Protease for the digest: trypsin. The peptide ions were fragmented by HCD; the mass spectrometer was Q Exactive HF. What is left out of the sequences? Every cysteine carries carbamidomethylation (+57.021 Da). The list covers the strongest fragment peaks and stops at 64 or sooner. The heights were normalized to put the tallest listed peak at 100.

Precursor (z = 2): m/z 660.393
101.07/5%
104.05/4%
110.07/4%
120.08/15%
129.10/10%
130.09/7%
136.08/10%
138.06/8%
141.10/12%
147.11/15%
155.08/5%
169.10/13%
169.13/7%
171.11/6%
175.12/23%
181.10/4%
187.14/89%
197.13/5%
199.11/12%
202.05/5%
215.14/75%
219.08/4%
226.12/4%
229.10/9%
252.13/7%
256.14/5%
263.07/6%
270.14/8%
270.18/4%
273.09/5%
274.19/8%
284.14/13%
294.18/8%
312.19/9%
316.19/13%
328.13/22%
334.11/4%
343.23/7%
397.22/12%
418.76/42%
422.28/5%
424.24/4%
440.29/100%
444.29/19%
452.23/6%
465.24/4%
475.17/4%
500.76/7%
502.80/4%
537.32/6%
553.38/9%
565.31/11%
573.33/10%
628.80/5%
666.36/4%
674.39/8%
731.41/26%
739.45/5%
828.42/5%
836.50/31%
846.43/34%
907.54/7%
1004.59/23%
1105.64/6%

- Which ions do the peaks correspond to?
  147.11 -> y1+, 343.23 -> y3+, 440.29 -> y4+, 739.45 -> y6+, 836.50 -> y7+, 418.76 -> y7++, 907.54 -> y8+, 1004.59 -> y9+, 502.80 -> y9++, 1105.64 -> y10+, 215.14 -> b2+, 316.19 -> b3+, 129.10 -> y1-H2O+, 130.09 -> y1-NH3+, 422.28 -> y4-H2O+, 197.13 -> b2-H2O+, 187.14 -> a2+, 141.10 -> int PA-CO, 169.10 -> int PA, 171.11 -> int TP-CO, 181.10 -> int TP-H2O, 199.11 -> int TP, 252.13 -> int TPA-H2O, 256.14 -> int PW-CO, 270.14 -> int TPA, 284.14 -> int PW, 294.18 -> int PPV, 312.19 -> int LTP, 397.22 -> int PWL, 452.23 -> int PAPW, 565.31 -> int PAPWL

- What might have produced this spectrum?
  1. TLTPAPWLPPVK - 99%

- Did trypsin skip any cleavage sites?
  No missed sites.

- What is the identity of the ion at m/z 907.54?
  m/z 907.54 is identified as y8+, representing the last 8 residues (APWLPPVK), charge 1+.

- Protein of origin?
  Large ribosomal subunit protein uL3m (mrps-18C, P49404, Caenorhabditis elegans), residues 38 to 49.

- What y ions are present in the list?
  y1, y3, y4, y6, y7, y8, y9 and y10.